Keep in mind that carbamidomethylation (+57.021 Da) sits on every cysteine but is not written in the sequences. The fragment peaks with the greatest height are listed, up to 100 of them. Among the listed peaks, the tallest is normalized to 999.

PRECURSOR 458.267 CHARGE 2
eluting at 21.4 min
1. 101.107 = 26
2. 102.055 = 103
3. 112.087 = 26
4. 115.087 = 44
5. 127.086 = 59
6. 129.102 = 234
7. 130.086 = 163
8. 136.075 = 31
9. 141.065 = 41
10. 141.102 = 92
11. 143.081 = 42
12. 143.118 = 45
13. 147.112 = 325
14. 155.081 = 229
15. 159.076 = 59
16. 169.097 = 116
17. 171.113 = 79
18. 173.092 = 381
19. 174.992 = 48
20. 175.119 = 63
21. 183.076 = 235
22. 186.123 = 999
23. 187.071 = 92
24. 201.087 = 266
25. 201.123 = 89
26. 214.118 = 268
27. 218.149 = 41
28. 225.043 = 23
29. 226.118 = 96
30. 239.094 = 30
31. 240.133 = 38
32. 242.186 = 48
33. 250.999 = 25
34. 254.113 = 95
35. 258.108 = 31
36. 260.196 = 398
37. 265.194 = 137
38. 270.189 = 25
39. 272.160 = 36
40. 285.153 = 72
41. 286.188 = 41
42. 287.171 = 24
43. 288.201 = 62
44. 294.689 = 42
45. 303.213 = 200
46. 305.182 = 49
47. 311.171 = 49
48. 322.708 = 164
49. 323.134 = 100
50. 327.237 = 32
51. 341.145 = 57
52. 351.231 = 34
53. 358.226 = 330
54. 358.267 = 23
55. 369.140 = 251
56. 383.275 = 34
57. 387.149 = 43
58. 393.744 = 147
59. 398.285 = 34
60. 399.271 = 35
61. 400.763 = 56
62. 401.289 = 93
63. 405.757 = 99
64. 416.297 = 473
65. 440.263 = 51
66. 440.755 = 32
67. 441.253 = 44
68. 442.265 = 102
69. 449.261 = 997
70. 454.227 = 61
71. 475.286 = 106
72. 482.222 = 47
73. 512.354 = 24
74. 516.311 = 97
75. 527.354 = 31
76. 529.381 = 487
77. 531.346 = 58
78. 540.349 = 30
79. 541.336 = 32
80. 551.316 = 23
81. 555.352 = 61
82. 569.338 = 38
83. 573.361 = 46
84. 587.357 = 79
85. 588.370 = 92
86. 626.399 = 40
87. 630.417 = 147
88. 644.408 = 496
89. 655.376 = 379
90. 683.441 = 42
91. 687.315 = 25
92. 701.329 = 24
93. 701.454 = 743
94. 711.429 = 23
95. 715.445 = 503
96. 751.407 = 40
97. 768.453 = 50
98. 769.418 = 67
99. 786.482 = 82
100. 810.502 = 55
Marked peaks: 147.112 y1; 303.213 y2; 416.297 y3; 529.381 y4; 265.194 y4(2+); 644.408 y5; 322.708 y5(2+); 715.445 y6; 358.226 y6(2+); 786.482 y7; 393.744 y7(2+); 201.087 b2; 387.149 b4; 769.418 b7; 129.102 y1-H2O; 130.086 y1-NH3; 286.188 y2-NH3; 398.285 y3-H2O; 399.271 y3-NH3; 512.354 y4-NH3; 626.399 y5-H2O; 183.076 b2-H2O; 254.113 b3-H2O; 369.140 b4-H2O; 482.222 b5-H2O; 751.407 b7-H2O; 102.055 a1; 173.092 a2; 449.261 precursor-H2O(2+); 115.087 internal-AA-CO; 143.081 internal-AA; 159.076 internal-AD-CO; 187.071 internal-AD; 258.108 internal-AAD; 383.275 internal-IIR; 101.107 imm K; 112.087 imm R-NH3
Call: EAADIIRK - 99%
PTMs: none
Chemical formula: C39H70N12O13
Share of listed intensity explained: 52%
Bonds covered: 7 of 7
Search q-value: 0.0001
Observed mass: 914.519 Da
Residues the ladder does not order: none

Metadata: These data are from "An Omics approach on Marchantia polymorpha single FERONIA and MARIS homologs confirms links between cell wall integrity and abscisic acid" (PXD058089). This one is from Marchantia polymorpha. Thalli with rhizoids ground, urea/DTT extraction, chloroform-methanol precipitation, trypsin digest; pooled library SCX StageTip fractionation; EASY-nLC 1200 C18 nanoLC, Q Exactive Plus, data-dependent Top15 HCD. Recorded for this sample: run type: fraction series; material: thallus with rhizoids; pooled conditions: Tak-1, Tak-2, Mpfer-1, Mpmri-1; extract: strong cation exchange fractionation; fraction: SCX fraction 7. Enzyme: trypsin. Spectra were recorded on Q Exactive Plus using HCD fragmentation.